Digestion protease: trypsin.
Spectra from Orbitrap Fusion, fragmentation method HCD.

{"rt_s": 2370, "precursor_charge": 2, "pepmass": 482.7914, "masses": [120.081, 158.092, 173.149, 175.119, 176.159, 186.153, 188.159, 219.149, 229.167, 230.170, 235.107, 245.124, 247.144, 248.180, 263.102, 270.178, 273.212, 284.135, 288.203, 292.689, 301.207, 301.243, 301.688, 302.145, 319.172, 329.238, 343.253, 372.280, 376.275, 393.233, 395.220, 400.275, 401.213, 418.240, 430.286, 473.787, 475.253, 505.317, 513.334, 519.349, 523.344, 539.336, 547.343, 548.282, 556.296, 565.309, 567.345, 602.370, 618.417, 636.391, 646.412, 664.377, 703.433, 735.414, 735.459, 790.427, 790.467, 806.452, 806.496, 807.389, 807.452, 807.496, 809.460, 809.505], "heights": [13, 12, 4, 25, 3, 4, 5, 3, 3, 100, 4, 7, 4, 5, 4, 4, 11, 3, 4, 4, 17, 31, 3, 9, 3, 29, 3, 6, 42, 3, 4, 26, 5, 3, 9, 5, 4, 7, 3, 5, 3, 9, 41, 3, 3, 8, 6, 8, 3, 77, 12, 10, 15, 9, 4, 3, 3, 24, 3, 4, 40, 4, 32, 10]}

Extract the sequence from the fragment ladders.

Given a precursor m/z of 482.7914 and a charge of 2+, the neutral mass equals 963.568 Da.

y series, read from the C-terminus, beginning at water plus a proton (19.018):
y1 175.119: +156.101 = R
y3 319.172: +144.053 = a gap that could be G + S
y4 418.240: +99.068 = V
y5 565.309: +147.069 = F
y6 664.377: +99.068 = V
Last y -> MH+ (whole peptide): 300.20 = A with the terminal +229.16

Series: b; read from: N-terminus; start: a proton (1.007):
b1 301.207: +300.200 = A with the terminal +229.16
b2 400.275: +99.068 = V
b3 547.343: +147.068 = F
b4 646.412: +99.069 = V
b5 703.433: +57.021 = G
b6 790.467: +87.034 = S
MH+ less water exceeds the last b ion by 156.10, corresponding to R

It matches [+229.1629]-AVFVGSR, which is 963.570 Da by calculation.

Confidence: confident
Explained peaks:
- 120.08: imm. F
- 158.09: y1-NH3
- 175.12: y1
- 230.17: cleaved tag
- 245.12: y2-NH3
- 273.21: a1
- 301.21: b1
- 302.15: y3-NH3
- 319.17: y3
- 372.28: a2
- 400.28: b2
- 401.21: y4-NH3
- 418.24: y4
- 473.79: precursor-H2O++
- 519.35: a3
- 547.34: b3
- 548.28: y5-NH3
- 565.31: y5
- 618.42: a4
- 646.41: b4
- 664.38: y6
- 703.43: b5
- 790.47: b6